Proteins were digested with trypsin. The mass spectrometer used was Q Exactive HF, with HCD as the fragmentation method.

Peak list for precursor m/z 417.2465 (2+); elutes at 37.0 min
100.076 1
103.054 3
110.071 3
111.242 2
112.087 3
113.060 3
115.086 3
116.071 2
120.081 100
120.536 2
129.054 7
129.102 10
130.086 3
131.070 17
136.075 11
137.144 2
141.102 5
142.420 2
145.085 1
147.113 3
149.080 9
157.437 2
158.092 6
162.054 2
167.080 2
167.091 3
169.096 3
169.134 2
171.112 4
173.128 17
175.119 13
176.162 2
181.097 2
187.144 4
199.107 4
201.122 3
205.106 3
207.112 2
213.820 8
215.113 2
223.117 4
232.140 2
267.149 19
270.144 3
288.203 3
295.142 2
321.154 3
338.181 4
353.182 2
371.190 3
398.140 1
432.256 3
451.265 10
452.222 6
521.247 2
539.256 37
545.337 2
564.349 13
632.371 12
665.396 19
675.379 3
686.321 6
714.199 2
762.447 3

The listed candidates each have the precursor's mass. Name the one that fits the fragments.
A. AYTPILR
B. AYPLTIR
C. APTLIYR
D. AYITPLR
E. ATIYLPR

Result: C, APTLIYR.

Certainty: 99%
Peak labels: y1 = 175.119 | y2 = 338.181 | y3 = 451.265 | y4 = 564.349 | y5 = 665.396 | y6 = 762.447 | b2 = 169.096 | b3 = 270.144 | y1-NH3 = 158.092 | y2-NH3 = 321.154 | a2 = 141.102 | R-NH3 immonium = 112.087 | Y immonium = 136.075